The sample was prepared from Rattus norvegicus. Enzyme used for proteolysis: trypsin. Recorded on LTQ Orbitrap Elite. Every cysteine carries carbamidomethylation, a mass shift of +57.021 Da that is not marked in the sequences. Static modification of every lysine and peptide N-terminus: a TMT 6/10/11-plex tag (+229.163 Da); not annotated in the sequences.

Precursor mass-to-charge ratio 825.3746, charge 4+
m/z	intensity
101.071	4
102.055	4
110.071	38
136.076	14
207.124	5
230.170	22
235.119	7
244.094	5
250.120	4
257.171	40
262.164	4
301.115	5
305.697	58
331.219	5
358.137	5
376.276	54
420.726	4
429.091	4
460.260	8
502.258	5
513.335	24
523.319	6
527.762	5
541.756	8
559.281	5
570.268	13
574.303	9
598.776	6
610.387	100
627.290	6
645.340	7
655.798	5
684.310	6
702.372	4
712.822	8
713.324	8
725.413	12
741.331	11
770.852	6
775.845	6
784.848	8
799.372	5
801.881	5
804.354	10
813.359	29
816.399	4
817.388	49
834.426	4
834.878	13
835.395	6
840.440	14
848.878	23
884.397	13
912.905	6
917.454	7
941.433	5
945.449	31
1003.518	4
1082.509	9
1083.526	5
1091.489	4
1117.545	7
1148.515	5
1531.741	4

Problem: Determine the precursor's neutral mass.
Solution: First m/z − 1.00728, then × 4: 3297.469 Da.

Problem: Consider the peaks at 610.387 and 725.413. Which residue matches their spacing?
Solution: The spacing of 115.026 matches aspartate (D), whose residue mass is 115.027.

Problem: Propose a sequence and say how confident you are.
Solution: TENAGDQHGGGGGGGSGAAGGGGGENYDDPHK
Assignment confidence: 0.99
Also possible: -

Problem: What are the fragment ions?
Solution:
610.387: y3
305.697: y3 2+
376.276: y1
817.388: b6
257.171: y2 2+
110.071: imm(H)
945.449: b7
813.359: b17 2+
513.335: y2
848.878: b18 2+
230.170: intact tag
840.440: y5
136.076: imm(Y)
884.397: b19 2+
570.268: b9 2+
725.413: y4
741.331: b15 2+
804.354: b17-H2O 2+
574.303: b3
1082.509: b8
713.324: b14 2+ M+1
784.848: b16 2+
460.260: b2
541.756: b8 2+
712.822: b14 2+
645.340: b4
235.119: int(PH)
917.454: a7
1117.545: y7
598.776: b10 2+
912.905: b20 2+
684.310: b13 2+
775.845: b16-H2O 2+
627.290: b11 2+
655.798: b12 2+
502.258: y6 2+
331.219: b1
207.124: int(PH-CO)
799.372: b6-H2O
559.281: y7 2+
244.094: int(EN)
301.115: int(GDQ)
358.137: int(NAGD)
102.055: imm(E)
420.726: y5 2+
101.071: imm(Q)

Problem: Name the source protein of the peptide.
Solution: Heterogeneous nuclear ribonucleoprotein L (Hnrnpl, F1LQ48), residues 63 to 94.

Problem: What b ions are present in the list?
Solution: b1, b2, b3, b4, b6, b7, b8, b9, b10, b11, b12, b13, b14, b15, b16, b17, b18, b19 and b20.

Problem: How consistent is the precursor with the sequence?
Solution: m/z calculated: 825.3741. Resulting error: +0.6 ppm.